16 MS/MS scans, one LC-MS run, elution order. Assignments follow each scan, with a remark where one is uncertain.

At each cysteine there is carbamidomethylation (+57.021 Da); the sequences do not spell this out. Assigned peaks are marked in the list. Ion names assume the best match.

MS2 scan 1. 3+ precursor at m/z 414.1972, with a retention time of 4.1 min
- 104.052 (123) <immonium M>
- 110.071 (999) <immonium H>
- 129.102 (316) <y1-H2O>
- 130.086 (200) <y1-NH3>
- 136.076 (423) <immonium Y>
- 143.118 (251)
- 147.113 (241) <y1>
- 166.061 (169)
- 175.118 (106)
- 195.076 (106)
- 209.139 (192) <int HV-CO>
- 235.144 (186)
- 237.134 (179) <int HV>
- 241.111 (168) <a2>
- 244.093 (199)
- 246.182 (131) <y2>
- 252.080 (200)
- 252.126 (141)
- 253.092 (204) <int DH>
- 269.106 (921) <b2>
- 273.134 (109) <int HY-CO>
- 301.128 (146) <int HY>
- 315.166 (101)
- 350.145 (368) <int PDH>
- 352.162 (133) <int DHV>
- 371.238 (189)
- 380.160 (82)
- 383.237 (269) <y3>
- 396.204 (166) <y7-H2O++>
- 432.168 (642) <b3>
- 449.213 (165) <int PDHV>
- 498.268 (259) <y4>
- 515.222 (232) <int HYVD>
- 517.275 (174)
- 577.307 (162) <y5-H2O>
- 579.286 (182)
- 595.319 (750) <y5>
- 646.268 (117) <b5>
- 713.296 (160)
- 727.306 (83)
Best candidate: MHYVDPDHVK
How sure: 99%
Explained intensity: 77%
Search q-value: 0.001
Measured neutral mass: 1239.570 Da
Order taken from the database: M1-H2, V4-D5

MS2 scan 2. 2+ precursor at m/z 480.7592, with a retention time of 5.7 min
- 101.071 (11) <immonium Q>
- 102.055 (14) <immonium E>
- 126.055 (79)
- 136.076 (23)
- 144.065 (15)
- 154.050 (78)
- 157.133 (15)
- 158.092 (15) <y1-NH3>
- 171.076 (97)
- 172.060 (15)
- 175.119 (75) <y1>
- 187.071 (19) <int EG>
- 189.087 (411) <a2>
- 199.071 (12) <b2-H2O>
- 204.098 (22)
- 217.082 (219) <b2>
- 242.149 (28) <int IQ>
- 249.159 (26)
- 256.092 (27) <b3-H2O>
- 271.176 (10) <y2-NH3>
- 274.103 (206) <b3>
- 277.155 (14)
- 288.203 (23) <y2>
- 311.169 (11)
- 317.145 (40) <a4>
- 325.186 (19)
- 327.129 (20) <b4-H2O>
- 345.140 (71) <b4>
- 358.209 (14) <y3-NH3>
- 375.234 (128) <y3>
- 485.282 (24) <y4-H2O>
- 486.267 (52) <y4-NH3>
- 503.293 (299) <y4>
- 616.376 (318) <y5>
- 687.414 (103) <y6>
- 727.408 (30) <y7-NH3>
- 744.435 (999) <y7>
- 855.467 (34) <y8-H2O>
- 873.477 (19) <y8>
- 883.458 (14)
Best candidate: SEGAIQSLR
How sure: 99%
Explained intensity: 88%
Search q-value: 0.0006
Measured neutral mass: 959.504 Da
Order taken from the database: none

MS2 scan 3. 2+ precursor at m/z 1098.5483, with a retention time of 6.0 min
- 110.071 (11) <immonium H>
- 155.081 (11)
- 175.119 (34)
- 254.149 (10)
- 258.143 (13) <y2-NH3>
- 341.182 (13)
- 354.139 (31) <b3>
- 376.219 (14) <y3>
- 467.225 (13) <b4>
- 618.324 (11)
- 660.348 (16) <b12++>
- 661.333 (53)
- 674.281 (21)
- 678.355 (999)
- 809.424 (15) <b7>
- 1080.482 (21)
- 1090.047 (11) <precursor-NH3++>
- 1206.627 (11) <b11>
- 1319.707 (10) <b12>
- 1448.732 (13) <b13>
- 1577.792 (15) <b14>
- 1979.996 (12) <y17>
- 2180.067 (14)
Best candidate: SEHLSVRPQTALEENETQK
How sure: 90%
Explained intensity: 13%
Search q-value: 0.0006
Measured neutral mass: 2195.082 Da
Order taken from the database: S1-E2, S5-R7, P8-A11, N15-E16, T17-K19

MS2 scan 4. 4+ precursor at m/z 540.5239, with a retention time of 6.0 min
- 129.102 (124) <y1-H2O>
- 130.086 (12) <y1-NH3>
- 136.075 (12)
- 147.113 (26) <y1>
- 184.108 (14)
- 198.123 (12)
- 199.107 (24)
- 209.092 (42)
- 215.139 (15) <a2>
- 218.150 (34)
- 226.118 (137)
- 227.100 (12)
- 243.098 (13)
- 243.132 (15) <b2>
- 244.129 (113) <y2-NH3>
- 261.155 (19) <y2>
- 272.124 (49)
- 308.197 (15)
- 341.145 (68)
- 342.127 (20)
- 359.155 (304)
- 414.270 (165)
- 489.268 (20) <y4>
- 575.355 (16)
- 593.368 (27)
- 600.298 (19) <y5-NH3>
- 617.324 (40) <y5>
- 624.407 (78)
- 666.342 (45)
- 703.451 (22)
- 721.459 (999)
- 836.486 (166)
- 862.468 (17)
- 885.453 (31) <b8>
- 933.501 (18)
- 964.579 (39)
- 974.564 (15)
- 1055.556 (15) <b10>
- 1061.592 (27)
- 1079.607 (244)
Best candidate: IEPHHTAVLGEGDSVQVENK
How sure: 90%
Explained intensity: 15%
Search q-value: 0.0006
Measured neutral mass: 2158.066 Da
Order taken from the database: I1-E2, P3-V8, L9-G10, E11-V15, V17-E18

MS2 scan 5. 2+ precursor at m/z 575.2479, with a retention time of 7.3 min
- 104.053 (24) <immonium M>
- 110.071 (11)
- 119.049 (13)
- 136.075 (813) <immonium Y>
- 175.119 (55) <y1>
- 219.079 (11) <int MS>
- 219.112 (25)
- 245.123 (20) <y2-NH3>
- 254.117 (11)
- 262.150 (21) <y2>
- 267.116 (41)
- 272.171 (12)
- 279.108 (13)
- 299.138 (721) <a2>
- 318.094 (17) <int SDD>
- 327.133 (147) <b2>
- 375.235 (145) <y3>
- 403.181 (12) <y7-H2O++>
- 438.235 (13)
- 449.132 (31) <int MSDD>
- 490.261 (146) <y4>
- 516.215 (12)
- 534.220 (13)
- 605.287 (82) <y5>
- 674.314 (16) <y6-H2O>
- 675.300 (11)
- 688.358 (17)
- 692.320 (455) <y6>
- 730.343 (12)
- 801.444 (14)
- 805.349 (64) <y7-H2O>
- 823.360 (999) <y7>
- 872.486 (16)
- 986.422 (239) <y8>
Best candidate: YYMSDDISR
How sure: 99%
Explained intensity: 95%
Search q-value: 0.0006
Measured neutral mass: 1148.481 Da
Order taken from the database: none

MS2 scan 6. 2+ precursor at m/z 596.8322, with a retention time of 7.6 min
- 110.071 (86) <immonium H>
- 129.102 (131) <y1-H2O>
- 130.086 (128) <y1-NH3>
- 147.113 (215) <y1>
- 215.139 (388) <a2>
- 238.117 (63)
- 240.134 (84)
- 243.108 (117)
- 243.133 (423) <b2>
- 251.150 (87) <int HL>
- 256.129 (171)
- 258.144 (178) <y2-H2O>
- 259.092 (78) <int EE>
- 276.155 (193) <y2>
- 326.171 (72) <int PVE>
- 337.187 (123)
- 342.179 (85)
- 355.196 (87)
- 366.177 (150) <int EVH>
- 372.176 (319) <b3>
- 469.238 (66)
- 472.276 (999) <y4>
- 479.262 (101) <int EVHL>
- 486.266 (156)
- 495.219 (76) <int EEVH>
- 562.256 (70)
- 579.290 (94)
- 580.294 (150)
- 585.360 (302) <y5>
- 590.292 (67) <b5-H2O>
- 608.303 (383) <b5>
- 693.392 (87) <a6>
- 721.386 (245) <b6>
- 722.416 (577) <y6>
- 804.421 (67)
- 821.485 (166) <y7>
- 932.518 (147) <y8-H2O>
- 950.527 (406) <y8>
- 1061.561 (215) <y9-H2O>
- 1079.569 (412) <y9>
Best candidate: IEEVHLPVEK
How sure: 99%
Explained intensity: 83%
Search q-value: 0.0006
Measured neutral mass: 1191.650 Da
Order taken from the database: P7-V8

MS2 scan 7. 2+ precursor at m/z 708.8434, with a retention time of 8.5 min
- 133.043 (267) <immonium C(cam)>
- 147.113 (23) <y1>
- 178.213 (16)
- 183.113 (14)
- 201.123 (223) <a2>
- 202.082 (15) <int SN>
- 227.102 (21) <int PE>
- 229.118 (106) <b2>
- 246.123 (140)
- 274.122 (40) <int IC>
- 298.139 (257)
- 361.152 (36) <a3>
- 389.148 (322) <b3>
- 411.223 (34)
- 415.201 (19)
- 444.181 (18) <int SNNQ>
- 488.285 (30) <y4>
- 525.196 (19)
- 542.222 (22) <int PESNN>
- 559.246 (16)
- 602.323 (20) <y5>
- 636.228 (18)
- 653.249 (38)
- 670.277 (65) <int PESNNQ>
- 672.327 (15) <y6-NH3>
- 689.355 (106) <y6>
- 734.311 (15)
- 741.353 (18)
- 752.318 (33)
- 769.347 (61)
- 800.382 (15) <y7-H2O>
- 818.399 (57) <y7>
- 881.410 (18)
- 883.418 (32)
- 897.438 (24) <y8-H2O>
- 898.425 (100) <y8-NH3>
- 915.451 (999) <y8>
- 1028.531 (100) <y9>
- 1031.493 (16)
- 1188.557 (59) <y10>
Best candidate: DICLPESNNQVK
How sure: 99%
Explained intensity: 78%
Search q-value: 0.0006
Measured neutral mass: 1415.672 Da
Order taken from the database: D1-I2, N9-V11

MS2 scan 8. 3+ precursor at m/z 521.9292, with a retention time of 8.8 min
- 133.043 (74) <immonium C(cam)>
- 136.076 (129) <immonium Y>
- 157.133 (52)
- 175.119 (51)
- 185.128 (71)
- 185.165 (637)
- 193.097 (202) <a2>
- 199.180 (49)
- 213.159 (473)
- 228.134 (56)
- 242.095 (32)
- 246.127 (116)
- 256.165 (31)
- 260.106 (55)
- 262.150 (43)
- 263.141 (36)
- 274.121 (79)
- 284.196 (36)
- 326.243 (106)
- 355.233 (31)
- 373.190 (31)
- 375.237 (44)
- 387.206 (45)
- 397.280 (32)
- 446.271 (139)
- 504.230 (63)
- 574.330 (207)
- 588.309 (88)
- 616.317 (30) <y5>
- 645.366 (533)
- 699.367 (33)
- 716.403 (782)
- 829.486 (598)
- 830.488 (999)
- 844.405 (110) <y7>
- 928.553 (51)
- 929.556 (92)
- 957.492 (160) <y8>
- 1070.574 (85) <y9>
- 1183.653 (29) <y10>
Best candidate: GYCLIINNHNFAK
How sure: 90%
Explained intensity: 13%
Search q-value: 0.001
Measured neutral mass: 1562.766 Da
Order taken from the database: G1-C3, H9-K13
Apparently also in the isolation window: IVLAAQAISR/2 at m/z 521.32, with y1 175.119, b2 213.159, y2 262.150, b3 326.243, y3 375.237, b4 397.280, y4 446.271, y5 574.330, y6 645.366, y7 716.403, y8 829.486, y9 928.553

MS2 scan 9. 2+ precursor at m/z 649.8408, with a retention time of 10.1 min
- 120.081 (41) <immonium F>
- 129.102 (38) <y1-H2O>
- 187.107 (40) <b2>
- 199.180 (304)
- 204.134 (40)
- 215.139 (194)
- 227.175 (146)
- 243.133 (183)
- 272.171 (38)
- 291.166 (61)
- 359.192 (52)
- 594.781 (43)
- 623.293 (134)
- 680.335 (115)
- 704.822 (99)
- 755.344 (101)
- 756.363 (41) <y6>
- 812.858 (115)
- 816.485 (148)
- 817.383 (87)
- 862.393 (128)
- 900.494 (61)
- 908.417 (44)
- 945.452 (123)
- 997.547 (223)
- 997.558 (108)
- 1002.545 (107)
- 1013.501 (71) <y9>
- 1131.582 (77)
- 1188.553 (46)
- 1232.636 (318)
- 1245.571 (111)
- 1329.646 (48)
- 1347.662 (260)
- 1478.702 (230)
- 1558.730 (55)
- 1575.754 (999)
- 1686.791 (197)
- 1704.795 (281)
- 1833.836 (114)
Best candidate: VSVSGIFYQGNK
How sure: 90%
Explained intensity: 4%
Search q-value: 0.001
Measured neutral mass: 1297.667 Da
Order taken from the database: V1-S2, S4-I6, F7-K12

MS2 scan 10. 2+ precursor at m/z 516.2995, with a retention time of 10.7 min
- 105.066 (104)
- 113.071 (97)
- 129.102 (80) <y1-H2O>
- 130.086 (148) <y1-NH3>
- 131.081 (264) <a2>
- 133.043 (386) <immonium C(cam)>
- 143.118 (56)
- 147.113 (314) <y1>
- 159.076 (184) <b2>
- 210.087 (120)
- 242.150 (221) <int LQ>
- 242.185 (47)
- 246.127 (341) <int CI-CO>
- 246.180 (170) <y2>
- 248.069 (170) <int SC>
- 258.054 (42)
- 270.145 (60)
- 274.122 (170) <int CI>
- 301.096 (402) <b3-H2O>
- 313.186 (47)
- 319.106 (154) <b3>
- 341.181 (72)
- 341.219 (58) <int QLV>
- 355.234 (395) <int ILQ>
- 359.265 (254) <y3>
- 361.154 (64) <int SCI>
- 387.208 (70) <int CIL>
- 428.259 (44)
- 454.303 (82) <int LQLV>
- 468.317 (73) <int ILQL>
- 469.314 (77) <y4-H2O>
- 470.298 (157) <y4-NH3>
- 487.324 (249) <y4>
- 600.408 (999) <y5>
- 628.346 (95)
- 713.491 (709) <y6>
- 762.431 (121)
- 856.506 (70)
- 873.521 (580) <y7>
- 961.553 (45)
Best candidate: ASCILQLVK
How sure: 99%
Explained intensity: 87%
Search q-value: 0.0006
Measured neutral mass: 1030.584 Da
Order taken from the database: A1-S2

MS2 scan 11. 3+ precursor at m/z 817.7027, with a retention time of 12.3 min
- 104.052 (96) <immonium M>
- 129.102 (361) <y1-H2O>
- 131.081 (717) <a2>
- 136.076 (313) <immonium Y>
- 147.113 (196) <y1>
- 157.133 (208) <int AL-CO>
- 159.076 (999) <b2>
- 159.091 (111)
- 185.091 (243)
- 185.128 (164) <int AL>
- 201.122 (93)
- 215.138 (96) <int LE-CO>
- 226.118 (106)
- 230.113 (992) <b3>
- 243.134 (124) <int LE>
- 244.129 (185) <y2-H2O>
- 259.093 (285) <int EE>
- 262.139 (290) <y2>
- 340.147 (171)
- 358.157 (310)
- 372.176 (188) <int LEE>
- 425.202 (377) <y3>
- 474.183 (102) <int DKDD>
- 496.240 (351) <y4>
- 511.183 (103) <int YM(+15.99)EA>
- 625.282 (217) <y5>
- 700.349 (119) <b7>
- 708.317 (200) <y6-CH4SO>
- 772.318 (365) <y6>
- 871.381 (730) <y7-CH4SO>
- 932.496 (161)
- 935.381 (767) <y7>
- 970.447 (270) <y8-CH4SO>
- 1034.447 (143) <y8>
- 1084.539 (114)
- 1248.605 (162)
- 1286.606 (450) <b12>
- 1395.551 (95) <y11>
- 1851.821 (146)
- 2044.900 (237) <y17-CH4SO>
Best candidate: SAALEEVLDKDDMVYM(+15.99)EAYDK
How sure: 99%
Explained intensity: 86%
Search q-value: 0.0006
Measured neutral mass: 2450.086 Da
Order taken from the database: S1-A2, L4-V7, L8-K10

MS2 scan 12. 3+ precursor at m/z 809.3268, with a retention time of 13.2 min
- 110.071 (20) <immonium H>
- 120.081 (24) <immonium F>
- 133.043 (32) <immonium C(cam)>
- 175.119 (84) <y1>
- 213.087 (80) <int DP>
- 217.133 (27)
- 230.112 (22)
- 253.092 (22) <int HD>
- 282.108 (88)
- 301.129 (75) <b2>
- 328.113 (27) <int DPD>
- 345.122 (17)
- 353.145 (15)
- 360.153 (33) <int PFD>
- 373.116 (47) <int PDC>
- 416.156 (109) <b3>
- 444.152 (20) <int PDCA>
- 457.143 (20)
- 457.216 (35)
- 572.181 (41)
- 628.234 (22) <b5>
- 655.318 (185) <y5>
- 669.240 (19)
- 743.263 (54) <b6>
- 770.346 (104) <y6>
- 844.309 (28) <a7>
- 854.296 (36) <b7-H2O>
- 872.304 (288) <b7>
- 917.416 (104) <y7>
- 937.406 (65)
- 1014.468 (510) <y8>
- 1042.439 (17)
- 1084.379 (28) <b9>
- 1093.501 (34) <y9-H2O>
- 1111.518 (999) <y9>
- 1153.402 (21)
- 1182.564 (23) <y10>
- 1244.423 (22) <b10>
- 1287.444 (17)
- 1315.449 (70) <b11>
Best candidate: YHDPDDEPDCAPPFDFAFDR
How sure: 99%
Explained intensity: 88%
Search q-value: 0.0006
Measured neutral mass: 2424.959 Da
Order taken from the database: Y1-H2, P4-D5, P8-D9, F16-D19

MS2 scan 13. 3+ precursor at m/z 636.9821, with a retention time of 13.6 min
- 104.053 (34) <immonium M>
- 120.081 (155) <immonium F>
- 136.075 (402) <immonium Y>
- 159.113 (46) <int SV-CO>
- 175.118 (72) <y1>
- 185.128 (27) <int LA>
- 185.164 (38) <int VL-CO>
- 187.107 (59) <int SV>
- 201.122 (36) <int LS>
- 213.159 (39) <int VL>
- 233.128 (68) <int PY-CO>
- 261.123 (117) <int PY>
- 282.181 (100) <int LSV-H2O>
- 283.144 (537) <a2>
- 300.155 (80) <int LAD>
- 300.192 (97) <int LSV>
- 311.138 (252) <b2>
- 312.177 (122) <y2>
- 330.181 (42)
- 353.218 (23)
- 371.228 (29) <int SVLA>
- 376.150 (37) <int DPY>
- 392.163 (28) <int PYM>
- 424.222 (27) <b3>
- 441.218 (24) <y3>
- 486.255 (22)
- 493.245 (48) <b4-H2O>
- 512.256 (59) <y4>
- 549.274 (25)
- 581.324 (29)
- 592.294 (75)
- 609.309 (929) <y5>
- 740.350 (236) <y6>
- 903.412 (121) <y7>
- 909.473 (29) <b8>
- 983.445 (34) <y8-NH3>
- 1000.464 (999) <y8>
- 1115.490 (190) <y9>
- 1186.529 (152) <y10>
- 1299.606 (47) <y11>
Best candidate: YFLSVLADPYMPAEHR
How sure: 99%
Explained intensity: 96%
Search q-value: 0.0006
Measured neutral mass: 1907.924 Da
Order taken from the database: Y1-F2, S4-V5

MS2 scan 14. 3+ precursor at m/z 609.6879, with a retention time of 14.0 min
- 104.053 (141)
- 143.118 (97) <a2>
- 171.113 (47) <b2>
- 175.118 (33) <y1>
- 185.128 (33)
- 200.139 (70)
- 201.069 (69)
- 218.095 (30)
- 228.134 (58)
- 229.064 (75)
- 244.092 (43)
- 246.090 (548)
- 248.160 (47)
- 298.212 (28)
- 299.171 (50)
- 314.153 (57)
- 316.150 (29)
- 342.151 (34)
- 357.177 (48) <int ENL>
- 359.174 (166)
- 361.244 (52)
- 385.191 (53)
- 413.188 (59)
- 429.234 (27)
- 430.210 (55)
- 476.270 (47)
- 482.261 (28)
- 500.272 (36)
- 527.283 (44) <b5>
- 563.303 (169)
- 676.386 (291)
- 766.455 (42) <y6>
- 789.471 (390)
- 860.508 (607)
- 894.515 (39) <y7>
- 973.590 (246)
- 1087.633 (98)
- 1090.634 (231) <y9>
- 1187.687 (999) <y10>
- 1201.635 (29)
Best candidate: AVENLIPPVQHILLDR
How sure: 90%
Explained intensity: 30%
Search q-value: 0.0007
Measured neutral mass: 1826.042 Da
Order taken from the database: A1-V2, E3-L5, P8-V9, H11-D15

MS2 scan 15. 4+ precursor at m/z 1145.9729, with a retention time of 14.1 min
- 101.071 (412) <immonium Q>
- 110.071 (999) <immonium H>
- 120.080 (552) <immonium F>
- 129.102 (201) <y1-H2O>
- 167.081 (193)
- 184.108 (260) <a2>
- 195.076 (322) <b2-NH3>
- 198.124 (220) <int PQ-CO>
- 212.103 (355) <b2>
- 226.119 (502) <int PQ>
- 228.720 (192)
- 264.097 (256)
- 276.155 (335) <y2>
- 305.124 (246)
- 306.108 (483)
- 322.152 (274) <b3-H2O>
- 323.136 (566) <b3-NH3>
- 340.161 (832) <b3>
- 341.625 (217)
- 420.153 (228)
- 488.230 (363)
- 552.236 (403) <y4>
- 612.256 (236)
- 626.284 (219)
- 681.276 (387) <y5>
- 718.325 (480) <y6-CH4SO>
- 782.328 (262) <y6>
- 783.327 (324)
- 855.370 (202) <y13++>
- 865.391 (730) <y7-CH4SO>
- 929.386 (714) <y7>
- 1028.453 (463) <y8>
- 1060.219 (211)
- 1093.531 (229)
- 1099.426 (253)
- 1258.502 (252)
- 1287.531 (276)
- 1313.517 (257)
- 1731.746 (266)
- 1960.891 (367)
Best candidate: NPQNSAQTADGSHCAVSDVEMQEHYDEFFEEVFTEM(+15.99)EEK
How sure: 60%
Measured neutral mass: 4579.862 Da

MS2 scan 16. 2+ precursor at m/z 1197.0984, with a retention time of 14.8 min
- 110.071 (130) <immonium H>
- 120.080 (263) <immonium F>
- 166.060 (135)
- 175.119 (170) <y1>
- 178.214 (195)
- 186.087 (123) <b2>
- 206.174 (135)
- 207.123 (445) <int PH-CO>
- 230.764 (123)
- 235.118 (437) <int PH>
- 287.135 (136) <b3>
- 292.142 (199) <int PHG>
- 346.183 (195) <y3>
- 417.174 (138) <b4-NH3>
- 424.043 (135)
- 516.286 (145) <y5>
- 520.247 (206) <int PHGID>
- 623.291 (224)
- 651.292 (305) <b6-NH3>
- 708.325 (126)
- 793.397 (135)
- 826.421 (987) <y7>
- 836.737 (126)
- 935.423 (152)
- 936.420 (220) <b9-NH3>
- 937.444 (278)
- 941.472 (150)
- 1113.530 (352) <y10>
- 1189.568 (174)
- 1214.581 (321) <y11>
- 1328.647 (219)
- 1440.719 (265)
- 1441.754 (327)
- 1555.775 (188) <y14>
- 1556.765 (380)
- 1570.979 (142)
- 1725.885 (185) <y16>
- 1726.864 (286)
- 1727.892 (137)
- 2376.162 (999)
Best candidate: QGTFPHGIDILTTADYFAVGNR
How sure: 90%
Explained intensity: 52%
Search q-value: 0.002
Measured neutral mass: 2392.182 Da
Order taken from the database: Q1-G2, F4-H6, G7-I8, D9-L11, T13-D15, Y16-F17, A18-V19, G20-N21

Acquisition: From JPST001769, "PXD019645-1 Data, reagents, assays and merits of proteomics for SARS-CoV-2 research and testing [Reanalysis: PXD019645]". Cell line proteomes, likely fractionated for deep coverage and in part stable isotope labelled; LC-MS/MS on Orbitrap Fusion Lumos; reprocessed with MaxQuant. Protein digestion was performed with trypsin. Instrument for these spectra: Orbitrap Fusion Lumos.